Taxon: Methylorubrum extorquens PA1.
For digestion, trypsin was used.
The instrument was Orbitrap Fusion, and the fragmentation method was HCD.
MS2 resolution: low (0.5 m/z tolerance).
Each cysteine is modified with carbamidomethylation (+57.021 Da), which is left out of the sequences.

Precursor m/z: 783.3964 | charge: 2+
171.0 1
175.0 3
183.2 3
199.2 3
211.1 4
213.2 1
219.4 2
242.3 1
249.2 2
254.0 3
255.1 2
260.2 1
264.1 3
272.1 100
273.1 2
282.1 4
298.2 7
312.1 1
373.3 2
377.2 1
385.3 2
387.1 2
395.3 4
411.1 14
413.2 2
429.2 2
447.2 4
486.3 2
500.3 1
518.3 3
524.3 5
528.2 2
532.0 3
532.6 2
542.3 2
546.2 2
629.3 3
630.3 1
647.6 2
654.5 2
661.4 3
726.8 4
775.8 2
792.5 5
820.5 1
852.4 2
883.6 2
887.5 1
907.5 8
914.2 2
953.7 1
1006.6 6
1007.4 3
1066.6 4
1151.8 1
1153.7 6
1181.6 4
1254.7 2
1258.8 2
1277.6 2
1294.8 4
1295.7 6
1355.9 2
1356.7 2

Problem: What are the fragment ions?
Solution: {"y_1": 175.0, "a_2": 183.2, "b_2": 211.1, "y_2": 272.1, "b_4-H2O": 395.3, "b_4": 413.2, "y_5": 629.3, "y_5 13C": 630.3, "y_12(2+)": 726.8, "y_6": 792.5, "y_7": 907.5, "y_8": 1006.6, "y_8 13C": 1007.4, "b_9": 1066.6, "y_9": 1153.7, "b_11": 1294.8}

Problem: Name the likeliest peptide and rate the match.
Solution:
* LPTTFVDYEIDPR (secure, 99%)

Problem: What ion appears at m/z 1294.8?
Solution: m/z 1294.8 corresponds to b_11, i.e. the first 11 residues (LPTTFVDYEID), charge 1+.

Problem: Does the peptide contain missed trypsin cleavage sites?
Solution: None present.

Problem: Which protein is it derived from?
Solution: Cyclic nucleotide-binding protein (BK022_21830, A0A1S1P1D7), residues 226 to 238 (shared; other genes: 1).